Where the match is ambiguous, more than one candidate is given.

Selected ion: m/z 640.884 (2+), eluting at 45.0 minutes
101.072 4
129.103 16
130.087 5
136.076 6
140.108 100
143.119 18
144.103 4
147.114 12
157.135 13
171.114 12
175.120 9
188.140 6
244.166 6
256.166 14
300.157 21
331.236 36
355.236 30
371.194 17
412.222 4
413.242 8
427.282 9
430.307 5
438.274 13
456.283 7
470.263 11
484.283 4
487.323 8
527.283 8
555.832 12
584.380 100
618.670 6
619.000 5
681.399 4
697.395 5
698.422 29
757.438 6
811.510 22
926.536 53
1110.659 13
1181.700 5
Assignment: VAK[Propionyl]DLNPGVK[Propionyl]K (prob. 90%)
Mods: propionylation on K3 and propionylation on K10 | Formula: C58H101N15O17 | Calculated monoisotopic mass: 1279.7500 Da | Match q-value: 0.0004 | Taxon: Homo sapiens | Residues the ladder does not order: none
Fragment matches: 584.380: y5 | 926.536: y8 | 331.236: y2 | 355.236: b3 | 698.422: y6 | 811.510: y7 | 300.157: int. K[Propionyl]D | 143.119: a2 | 371.194: int. AK[Propionyl]D | 129.103: y1-H2O | 256.166: int. AK[Propionyl] | 1110.659: y9 | 438.274: int. PGVK[Propionyl] | 147.114: y1 | 171.114: b2 | 555.832: y9^2 | 470.263: b4 | 413.242: int. K[Propionyl]DL | 487.323: y4 | 527.283: int. K[Propionyl]DLN | 130.087: y1-NH3 | 430.307: y3 | 697.395: b6 | 1181.700: y10 | 681.399: y6-NH3

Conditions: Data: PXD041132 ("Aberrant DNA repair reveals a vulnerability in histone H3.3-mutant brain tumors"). Organism of origin: Homo sapiens. Recorded for this sample: strain: U2OS; material: cells (histone gel bands from total extract). Digestion enzyme: trypsin. The peptide ions were fragmented by HCD; the mass spectrometer was Q Exactive HF.